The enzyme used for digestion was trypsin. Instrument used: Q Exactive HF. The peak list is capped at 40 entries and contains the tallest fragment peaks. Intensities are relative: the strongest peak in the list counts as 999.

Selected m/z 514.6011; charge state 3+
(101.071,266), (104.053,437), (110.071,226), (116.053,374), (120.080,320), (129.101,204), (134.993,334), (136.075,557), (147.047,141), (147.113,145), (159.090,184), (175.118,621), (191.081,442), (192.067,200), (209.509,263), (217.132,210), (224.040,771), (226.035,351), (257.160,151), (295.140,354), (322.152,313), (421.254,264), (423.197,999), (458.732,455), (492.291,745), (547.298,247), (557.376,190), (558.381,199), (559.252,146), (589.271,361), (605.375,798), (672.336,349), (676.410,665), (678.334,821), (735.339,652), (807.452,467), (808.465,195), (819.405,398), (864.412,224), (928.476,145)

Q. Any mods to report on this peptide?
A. Nope.

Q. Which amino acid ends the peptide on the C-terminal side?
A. Arginine, symbol R.

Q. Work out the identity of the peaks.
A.
m/z 101.071: immonium Q
m/z 104.053: immonium M
m/z 110.071: immonium H
m/z 120.080: immonium F
m/z 175.118: y(1)+
m/z 257.160: y(2)-NH3+
m/z 295.140: b(6)-H2O++
m/z 421.254: y(3)+
m/z 423.197: b(4)+
m/z 492.291: y(4)+
m/z 589.271: b(6)-H2O+
m/z 605.375: y(5)+
m/z 676.410: y(6)+
m/z 735.339: b(7)+
m/z 807.452: y(7)+

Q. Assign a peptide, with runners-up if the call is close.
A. HGLDPSQMALAFVR
Confidence: 0.99
Runners-up: nothing close

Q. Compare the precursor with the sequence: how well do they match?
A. The deviation from the calculated m/z of 514.6013 is -0.4 ppm.

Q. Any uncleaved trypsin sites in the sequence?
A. Zero.

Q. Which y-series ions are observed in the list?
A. y1, y3, y4, y5, y6 and y7.

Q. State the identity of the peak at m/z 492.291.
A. The ion y(4)+ accounts for m/z 492.291: the last 4 residues (AFVR), charge 1+.